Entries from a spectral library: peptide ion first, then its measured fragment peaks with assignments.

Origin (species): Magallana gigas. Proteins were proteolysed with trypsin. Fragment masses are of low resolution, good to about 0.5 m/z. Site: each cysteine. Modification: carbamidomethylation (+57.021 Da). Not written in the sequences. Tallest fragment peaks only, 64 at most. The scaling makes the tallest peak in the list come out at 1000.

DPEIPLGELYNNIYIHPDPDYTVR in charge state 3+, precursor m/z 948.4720
324.20	13
342.24	76 b3
343.29	22
427.25	18
455.29	89 b4
456.30	16 b4 isotope
538.38	14
598.38	14
669.30	17
677.56	13
688.61	17
750.47	46 y6
751.54	17 y6 isotope
755.46	13
773.66	14
797.47	178 y20 3+
798.16	27
802.30	18
835.21	69 y21 3+
835.92	13
839.48	20
858.82	12
859.52	16
903.57	26
908.75	14
910.63	20
913.68	15
919.41	13
922.27	13
922.97	30
930.90	16
931.58	28 y15-H2O 2+
936.95	20
962.49	25 y8
972.54	28
997.37	29 y16 2+
1054.16	26
1061.28	87 y17 2+
1062.14	17
1070.98	12
1090.27	48 y18 2+
1091.07	46
1099.53	14
1100.57	16
1142.64	12
1143.67	19
1146.30	36
1147.35	20
1172.77	12
1179.86	13
1186.93	19
1195.41	1000 y20 2+
1196.22	774
1197.15	23
1251.73	23 y21 2+
1252.59	15
1253.20	18
1260.34	12
1292.58	15
1301.06	13
1316.76	17
1639.90	13
1641.02	13
1641.86	16
Certainty: very high, 99%

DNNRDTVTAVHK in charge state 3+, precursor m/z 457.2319
237.20	36
266.26	53
278.32	242 y5 2+
284.26	72 y2
308.21	65
327.84	121 y6 2+
332.70	46
341.77	73
349.90	94
350.66	38
358.63	199 b6 2+
369.43	51
376.67	102
378.15	103 y7 2+
383.24	137 y3
384.36	38 y3 isotope
385.40	268
386.30	49
390.52	96
391.40	74
394.32	506
395.28	51
399.45	163
400.16	44
403.91	39
408.17	65 b7 2+
408.96	74
413.10	45
418.93	186
419.72	45
435.60	55
436.29	105
437.55	60
439.51	142
440.35	43
441.50	55
445.45	477
447.90	276
448.74	65
450.20	121
451.20	227 p-H2O 3+
476.58	49
485.24	56
494.37	42 b9 2+
537.30	104 y5-H2O
555.26	1000 y5
556.26	268 y5 isotope
557.25	56
562.32	47
570.93	146 y10 2+
590.15	39
612.27	144 b11 2+
612.99	59
615.18	100 b5
616.13	41 b5 isotope
621.32	38
633.52	92
654.30	99 y6
655.38	41 y6 isotope
698.27	83 b6-H2O
699.25	57
716.24	257 b6
717.35	68 b6 isotope
815.31	116 b7
Certainty: very high, 99%

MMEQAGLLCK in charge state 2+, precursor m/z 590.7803
187.09	123
232.15	127
235.12	238 a2
263.15	230 b2
265.14	201
293.18	401
303.23	234
307.19	342 y2
333.25	139
392.22	176 b3
404.28	596
405.28	165
420.27	488 y3
422.20	271
444.30	111
459.60	116
460.25	108
498.15	476
515.31	101 y4-H2O
517.30	645
518.28	219
520.01	355 b4
525.25	206 y9 2+
533.38	193 y4
535.24	313
549.26	297
555.48	105
572.38	377
573.27	365
574.15	124
578.42	130
579.42	102
580.54	145
581.56	989 p-H2O 2+
582.33	537
633.29	127
645.37	625
646.34	234
648.30	119 b6
661.35	497 y6
662.36	311
663.32	284
664.34	107
733.49	107
758.49	365
759.42	184
760.47	135
761.37	283 b7
776.39	362
777.45	112
789.40	403 y7
790.40	126 y7 isotope
846.32	138
847.32	148
848.37	115
874.35	154 b8
877.35	125
887.49	619
888.51	385
918.43	1000 y8
919.46	368 y8 isotope
995.49	157
1034.38	178 b9
1049.45	156 y9
Certainty: very high, 99%